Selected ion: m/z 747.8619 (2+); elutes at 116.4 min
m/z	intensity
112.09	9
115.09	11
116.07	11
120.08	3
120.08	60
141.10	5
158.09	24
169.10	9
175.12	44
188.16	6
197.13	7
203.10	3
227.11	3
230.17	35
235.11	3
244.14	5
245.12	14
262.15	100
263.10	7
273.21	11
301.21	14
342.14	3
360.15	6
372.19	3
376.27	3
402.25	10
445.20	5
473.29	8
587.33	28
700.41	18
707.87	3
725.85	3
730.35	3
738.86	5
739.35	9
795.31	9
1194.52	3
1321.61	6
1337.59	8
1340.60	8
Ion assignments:
112.09: imm R-NH3
158.09: y1-NH3
175.12: y1
230.17: whole tag
273.21: a1
301.21: b1
402.25: b2
473.29: b3
587.33: b4
700.41: b5
738.86: p-H2O(2+)
739.35: p-NH3(2+)
795.31: y7
1194.52: y11
Plausible peptides:
1. (tmt)-ATANLPAC(mmts)STDR (prob. 99%)
Mods: a TMT 6/10/11-plex tag on the N-terminus and methylthio (MMTS) blocking on C8
Calculated monoisotopic mass: 1493.7169 Da
Intensity explained: 43%
Cleavages seen: 6 of 11
Precursor neutral mass: 1493.709 Da

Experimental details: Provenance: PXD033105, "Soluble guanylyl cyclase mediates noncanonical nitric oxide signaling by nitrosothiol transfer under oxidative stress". The study's record names Mus musculus and Rattus norvegicus. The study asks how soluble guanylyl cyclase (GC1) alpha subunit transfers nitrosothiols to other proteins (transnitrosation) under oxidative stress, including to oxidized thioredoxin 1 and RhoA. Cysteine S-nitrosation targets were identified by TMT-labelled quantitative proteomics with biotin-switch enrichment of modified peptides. Proteolysis: trypsin. The mass spectrometer used for acquisition was Q Exactive HF.